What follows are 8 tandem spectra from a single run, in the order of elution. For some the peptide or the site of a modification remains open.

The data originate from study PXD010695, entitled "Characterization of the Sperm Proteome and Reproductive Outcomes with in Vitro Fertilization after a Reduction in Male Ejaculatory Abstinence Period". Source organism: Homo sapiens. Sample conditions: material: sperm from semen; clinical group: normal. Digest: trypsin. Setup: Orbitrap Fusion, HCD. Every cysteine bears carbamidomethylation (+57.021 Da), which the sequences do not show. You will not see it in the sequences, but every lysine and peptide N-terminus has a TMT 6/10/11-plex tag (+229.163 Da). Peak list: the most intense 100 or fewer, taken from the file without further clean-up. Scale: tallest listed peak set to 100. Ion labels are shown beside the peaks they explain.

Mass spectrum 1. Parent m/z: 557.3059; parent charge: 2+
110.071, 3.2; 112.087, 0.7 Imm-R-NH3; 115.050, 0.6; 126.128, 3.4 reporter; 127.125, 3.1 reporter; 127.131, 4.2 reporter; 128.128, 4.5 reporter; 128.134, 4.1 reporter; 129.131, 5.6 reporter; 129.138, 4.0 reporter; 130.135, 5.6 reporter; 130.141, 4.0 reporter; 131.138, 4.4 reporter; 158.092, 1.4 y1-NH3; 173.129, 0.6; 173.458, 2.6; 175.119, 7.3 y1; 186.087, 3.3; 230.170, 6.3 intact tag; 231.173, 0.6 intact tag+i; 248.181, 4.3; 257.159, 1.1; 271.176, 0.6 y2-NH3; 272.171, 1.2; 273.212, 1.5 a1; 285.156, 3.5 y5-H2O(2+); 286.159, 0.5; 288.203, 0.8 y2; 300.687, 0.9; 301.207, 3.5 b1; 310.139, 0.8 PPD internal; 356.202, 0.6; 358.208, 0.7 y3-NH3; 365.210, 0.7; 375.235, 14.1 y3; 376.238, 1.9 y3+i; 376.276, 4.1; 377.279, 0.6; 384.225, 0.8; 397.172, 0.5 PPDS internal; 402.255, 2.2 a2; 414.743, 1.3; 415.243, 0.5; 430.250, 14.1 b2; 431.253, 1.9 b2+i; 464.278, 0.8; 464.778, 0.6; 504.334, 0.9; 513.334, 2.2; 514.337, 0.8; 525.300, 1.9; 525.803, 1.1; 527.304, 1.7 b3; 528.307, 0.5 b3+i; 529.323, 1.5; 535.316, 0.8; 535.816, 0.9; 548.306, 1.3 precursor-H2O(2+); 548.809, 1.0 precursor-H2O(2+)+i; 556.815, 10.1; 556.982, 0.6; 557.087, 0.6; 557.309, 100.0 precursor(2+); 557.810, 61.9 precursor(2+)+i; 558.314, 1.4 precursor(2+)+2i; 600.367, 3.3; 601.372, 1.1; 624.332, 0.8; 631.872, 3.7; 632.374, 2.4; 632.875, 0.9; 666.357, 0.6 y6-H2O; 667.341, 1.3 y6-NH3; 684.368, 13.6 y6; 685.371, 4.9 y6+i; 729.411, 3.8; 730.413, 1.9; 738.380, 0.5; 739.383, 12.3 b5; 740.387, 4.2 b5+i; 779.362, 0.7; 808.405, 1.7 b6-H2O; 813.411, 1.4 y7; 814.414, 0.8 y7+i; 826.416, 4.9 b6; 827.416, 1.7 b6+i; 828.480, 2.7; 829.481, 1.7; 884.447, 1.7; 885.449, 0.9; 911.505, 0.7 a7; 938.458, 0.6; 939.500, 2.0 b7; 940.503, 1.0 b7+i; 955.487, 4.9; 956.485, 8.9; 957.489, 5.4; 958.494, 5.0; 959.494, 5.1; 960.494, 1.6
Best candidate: AEPPDSLR [99%]
Formula: C45[13C]4H81N12[15N]O16; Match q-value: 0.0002

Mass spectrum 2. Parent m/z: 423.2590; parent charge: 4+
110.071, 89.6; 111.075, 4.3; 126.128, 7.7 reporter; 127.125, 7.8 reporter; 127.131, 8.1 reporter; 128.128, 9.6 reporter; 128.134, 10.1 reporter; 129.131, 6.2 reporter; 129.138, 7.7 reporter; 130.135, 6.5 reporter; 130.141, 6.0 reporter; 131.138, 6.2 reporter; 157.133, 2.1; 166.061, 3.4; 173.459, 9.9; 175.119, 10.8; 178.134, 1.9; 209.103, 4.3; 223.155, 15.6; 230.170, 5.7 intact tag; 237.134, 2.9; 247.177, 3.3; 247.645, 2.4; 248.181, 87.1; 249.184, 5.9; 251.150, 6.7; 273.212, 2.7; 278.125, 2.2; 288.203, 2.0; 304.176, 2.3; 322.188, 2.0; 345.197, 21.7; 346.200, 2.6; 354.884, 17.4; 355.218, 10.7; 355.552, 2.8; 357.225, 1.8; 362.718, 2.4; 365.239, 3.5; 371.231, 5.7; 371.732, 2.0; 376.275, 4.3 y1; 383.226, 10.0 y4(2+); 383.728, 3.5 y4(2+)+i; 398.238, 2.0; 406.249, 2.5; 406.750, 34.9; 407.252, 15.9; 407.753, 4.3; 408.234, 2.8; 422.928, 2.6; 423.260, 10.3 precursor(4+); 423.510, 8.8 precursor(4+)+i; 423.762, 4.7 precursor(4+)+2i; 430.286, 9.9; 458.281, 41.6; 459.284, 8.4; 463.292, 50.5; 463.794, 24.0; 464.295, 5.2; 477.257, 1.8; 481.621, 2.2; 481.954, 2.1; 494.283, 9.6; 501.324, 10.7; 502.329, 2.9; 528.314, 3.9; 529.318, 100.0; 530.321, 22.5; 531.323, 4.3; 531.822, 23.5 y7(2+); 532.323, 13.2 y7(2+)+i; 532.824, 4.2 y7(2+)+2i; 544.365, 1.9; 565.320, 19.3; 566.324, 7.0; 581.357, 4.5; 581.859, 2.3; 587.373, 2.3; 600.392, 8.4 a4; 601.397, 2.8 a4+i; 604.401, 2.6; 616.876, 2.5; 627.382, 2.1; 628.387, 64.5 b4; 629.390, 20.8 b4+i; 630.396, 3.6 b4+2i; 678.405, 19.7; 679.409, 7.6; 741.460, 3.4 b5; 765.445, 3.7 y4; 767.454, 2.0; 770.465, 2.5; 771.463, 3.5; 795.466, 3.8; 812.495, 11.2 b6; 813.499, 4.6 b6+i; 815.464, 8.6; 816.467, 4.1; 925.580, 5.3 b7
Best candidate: VLADLAIYEPK [40%]

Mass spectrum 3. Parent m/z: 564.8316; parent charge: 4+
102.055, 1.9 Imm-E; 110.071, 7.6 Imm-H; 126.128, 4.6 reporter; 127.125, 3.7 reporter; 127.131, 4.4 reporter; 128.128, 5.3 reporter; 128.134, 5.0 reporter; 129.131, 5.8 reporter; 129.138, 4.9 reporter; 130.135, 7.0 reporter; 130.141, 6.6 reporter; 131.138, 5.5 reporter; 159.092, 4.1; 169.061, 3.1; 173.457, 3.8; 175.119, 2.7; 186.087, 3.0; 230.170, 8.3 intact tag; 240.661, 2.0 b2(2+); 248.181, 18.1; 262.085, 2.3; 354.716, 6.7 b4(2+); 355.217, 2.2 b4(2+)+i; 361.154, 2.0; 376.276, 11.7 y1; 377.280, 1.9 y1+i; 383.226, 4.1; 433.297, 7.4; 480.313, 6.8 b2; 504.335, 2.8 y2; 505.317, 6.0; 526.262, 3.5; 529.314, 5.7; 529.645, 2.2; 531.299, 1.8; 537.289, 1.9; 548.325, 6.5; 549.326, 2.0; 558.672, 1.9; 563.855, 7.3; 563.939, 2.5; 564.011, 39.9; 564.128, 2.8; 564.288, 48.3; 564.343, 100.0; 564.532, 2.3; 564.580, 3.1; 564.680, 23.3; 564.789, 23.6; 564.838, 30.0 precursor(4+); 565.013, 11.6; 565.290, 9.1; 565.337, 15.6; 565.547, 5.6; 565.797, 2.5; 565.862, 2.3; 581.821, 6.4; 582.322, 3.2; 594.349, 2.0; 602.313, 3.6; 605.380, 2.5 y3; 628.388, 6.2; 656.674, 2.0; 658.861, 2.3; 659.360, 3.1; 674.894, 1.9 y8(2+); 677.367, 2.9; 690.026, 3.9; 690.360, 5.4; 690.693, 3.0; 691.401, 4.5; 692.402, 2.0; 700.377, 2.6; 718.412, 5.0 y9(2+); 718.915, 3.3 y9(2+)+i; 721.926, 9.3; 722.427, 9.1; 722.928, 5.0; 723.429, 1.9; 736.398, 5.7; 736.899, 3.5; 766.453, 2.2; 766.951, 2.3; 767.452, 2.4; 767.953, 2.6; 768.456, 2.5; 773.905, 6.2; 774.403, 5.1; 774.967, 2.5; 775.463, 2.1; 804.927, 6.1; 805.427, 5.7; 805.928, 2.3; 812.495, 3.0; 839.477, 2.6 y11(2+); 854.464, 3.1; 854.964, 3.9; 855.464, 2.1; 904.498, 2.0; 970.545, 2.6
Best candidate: IHVELSEKGEATQK [99%]
Formula: C91[13C]12H173N22[15N]3O30; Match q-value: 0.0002

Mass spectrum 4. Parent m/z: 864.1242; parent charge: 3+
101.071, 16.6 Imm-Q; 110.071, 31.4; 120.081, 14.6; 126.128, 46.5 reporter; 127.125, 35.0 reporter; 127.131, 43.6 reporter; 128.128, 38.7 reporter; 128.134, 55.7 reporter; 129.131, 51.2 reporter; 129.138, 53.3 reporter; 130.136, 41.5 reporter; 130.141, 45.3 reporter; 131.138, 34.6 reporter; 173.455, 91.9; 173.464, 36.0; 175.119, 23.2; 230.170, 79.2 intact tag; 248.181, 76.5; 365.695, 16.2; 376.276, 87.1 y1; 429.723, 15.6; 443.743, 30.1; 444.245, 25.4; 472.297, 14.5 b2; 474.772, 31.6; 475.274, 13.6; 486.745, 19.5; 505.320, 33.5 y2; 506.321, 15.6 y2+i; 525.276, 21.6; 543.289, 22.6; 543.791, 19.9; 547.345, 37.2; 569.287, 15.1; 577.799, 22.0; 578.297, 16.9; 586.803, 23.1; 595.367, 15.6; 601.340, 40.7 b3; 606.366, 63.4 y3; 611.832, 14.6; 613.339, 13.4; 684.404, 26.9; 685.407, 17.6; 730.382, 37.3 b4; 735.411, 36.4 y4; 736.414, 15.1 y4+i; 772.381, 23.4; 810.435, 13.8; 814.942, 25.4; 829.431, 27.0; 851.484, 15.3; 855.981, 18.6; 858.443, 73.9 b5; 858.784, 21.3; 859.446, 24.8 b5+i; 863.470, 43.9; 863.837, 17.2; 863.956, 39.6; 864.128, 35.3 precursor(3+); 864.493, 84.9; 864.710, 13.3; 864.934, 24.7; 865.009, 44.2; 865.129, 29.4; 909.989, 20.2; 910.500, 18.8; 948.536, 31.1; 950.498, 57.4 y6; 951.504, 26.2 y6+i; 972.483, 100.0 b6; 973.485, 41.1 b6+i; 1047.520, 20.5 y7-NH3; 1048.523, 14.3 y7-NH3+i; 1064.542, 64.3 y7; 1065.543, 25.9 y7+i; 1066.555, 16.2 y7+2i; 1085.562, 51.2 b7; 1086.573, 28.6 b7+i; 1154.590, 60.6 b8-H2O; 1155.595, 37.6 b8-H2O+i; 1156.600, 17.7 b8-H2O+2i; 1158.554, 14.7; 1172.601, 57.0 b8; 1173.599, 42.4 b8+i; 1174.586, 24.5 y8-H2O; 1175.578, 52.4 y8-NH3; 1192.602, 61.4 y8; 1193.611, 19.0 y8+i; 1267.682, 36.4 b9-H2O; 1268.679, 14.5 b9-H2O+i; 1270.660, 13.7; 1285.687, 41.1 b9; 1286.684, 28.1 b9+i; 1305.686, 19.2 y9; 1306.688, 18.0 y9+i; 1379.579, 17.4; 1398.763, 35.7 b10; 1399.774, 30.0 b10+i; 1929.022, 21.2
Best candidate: ELEEQNLSLIQNSQETEK [99%]
Formula: C104[13C]8H186N26[15N]2O41; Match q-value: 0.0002

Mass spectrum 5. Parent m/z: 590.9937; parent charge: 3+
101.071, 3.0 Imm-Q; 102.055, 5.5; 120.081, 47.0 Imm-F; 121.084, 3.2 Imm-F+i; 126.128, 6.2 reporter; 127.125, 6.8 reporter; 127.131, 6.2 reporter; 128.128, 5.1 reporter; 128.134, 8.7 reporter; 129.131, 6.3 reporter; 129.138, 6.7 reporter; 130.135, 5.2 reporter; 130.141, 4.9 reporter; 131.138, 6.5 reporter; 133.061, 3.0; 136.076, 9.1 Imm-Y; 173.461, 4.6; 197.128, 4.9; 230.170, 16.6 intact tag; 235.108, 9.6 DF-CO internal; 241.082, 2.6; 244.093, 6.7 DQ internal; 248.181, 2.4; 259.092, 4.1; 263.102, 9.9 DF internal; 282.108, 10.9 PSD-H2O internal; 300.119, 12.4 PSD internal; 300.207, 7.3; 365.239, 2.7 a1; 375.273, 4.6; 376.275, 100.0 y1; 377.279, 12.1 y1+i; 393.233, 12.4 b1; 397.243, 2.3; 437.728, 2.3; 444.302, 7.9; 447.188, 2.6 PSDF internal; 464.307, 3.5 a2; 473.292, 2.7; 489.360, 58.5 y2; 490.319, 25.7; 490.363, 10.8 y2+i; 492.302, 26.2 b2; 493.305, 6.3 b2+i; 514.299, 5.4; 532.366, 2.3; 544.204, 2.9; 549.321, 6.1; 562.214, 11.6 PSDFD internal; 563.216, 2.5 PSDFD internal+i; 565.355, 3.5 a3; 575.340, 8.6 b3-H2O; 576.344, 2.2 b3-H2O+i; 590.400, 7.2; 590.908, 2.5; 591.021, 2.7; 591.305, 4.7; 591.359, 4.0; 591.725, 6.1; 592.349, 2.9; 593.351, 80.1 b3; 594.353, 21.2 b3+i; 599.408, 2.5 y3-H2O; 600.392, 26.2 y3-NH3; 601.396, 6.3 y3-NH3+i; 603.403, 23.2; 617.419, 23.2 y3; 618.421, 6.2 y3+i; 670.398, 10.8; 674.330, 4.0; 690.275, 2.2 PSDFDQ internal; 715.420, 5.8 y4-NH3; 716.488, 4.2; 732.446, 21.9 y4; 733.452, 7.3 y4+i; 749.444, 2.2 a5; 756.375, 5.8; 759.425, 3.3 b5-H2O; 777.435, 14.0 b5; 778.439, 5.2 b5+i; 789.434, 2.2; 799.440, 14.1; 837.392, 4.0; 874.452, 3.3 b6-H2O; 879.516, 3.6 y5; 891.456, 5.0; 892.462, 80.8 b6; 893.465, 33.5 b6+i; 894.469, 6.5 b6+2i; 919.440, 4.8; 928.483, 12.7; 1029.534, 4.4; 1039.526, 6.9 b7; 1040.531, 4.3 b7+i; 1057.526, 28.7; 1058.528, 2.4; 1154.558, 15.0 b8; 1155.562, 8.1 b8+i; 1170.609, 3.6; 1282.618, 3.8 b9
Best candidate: YVTPSDFDQLK [99%]
Formula: C76[13C]8H129N15[15N]2O24; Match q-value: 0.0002

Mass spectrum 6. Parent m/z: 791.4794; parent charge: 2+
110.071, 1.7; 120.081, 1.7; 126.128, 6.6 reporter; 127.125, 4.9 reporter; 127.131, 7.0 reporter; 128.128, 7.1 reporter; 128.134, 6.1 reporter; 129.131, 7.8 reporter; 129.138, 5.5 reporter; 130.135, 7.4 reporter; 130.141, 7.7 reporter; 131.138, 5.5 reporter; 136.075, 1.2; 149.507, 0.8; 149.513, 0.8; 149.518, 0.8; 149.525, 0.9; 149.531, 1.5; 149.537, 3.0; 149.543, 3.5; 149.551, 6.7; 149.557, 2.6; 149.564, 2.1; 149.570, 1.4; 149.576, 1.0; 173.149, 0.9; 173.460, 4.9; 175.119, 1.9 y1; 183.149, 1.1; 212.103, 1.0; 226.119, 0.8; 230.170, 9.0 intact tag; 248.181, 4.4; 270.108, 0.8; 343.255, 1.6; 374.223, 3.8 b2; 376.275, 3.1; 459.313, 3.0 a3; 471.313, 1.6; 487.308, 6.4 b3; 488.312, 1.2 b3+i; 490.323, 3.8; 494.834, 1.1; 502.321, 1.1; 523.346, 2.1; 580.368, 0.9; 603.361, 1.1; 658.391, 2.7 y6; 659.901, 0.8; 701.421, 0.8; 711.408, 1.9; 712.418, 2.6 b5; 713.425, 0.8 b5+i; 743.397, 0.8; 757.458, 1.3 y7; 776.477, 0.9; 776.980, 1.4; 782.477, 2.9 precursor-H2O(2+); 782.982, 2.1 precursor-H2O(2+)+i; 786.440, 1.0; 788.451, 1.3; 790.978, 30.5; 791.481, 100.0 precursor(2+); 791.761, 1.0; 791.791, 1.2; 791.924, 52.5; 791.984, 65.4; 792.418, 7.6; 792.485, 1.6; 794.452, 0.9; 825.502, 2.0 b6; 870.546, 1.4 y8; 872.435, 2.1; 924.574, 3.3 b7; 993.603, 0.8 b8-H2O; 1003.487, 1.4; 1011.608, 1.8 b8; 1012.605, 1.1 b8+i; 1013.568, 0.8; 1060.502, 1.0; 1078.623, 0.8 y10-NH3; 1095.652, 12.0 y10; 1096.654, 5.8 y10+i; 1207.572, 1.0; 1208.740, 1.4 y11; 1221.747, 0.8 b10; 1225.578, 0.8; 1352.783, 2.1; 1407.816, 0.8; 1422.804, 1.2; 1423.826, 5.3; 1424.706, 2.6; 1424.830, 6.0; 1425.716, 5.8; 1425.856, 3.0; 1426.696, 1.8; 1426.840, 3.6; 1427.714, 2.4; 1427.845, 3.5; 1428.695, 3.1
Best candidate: GSLPQLVSPIVSR [99%]
Formula: C68[13C]4H125N18[15N]O20; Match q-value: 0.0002

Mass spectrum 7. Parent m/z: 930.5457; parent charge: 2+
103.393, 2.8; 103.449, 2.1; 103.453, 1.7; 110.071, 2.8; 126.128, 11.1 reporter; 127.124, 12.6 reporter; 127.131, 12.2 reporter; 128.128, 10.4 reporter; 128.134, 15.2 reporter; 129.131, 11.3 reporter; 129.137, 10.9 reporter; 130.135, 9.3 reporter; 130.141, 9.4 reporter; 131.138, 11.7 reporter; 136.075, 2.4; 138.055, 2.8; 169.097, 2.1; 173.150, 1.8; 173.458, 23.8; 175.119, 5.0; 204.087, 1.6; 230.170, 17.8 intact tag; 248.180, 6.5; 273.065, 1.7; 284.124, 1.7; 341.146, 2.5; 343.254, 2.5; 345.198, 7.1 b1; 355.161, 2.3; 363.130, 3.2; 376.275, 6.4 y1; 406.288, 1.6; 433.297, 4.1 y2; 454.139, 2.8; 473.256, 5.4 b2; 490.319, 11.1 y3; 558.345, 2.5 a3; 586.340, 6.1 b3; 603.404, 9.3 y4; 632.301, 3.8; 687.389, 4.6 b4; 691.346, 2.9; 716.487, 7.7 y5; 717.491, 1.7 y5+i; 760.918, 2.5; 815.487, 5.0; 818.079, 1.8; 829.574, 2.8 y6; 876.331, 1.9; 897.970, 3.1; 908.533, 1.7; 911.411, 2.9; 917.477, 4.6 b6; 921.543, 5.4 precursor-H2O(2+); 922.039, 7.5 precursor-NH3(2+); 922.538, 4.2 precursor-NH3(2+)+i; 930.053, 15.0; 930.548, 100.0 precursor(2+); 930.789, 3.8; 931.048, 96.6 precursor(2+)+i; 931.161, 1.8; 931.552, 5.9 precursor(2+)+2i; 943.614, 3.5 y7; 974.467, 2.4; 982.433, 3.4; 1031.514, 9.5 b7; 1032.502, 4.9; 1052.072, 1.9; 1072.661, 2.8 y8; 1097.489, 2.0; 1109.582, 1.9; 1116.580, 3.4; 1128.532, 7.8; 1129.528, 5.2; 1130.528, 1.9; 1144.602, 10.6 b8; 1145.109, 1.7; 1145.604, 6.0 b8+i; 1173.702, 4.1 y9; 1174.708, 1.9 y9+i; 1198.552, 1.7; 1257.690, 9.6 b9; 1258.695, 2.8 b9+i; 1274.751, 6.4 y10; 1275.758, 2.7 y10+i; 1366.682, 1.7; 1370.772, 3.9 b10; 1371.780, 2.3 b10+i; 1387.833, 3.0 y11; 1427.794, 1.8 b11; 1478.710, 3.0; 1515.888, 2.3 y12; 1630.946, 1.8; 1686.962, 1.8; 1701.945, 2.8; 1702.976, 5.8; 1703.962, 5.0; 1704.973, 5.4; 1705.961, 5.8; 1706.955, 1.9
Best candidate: DQLTTENIILGGK [99%]
Formula: C76[13C]8H144N18[15N]2O26; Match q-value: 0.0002

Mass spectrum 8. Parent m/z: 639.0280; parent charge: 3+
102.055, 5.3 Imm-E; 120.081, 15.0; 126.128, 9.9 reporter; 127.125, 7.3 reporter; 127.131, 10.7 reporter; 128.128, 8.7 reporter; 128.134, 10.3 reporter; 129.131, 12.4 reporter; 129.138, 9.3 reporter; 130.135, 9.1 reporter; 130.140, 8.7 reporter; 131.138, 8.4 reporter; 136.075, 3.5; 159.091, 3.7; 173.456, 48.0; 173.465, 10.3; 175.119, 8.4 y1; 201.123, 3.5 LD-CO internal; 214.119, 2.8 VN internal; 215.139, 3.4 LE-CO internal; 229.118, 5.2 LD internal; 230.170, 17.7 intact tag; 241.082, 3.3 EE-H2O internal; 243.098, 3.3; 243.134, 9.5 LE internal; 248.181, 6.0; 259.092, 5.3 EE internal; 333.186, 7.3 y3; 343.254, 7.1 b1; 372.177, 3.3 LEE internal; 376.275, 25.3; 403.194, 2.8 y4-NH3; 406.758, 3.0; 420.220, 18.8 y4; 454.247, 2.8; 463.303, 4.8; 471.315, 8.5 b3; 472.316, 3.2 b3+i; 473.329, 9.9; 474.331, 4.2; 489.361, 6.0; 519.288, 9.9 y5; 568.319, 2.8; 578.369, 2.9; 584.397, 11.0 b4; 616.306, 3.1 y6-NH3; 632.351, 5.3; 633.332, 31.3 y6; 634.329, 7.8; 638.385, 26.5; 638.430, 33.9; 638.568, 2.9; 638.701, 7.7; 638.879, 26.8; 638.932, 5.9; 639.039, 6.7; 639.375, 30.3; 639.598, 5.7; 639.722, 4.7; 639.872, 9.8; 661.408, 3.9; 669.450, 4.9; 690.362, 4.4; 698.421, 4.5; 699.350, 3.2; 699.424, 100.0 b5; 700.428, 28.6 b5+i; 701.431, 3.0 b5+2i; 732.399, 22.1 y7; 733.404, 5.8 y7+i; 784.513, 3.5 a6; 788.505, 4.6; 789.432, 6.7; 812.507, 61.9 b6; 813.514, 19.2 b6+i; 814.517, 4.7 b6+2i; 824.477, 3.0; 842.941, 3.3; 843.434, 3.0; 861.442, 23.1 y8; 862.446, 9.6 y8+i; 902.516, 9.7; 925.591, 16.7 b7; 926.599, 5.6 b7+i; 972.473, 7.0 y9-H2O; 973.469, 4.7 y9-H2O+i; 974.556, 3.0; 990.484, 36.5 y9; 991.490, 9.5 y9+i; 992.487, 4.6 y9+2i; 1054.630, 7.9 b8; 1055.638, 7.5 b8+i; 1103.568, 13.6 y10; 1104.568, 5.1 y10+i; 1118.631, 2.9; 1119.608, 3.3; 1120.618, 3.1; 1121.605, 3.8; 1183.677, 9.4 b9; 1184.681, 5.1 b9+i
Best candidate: LGALDILEEVNVSGTR [99%]
Formula: C80[13C]4H144N21[15N]O28; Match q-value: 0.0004